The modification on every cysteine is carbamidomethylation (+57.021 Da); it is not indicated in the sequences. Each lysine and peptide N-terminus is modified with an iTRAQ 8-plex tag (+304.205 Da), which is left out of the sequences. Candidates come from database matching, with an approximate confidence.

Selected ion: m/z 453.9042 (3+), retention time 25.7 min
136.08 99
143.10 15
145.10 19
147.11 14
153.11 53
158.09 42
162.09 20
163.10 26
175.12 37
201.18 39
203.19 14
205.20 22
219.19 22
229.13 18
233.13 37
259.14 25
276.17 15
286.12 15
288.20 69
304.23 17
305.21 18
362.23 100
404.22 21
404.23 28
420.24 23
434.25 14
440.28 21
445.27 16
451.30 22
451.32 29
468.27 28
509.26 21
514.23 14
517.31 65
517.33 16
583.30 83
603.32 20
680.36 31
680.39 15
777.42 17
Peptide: YDPYLQTR [99%]
Calculated monoisotopic mass: 1358.7137 Da
Precursor mass error: -16.9 ppm
Share of listed intensity explained: 38%
Bond coverage: 6 of 7
Protein: Elongator complex protein 3 (ELP3, A0ABI7ZRI0)
Position in protein: 142-149
Residues the ladder does not order: L5-Q6
Fragment ions: y1 at 175.12, y2 at 276.17, y4 at 517.31, y6 at 777.42, b1 at 468.27, b2 at 583.30, b3 at 680.36, y2-NH3 at 259.14, a1 at 440.28, internal-PYLQT at 603.32, Imm-Y at 136.08, whole tag at 305.21

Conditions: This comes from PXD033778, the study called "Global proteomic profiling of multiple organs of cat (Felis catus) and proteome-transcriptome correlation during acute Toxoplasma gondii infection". Species of origin: Felis catus. Conditions of this sample: time: 7 days post-infection. Enzymatic digestion was performed using trypsin. Measurements were performed with TripleTOF 5600 as the instrument.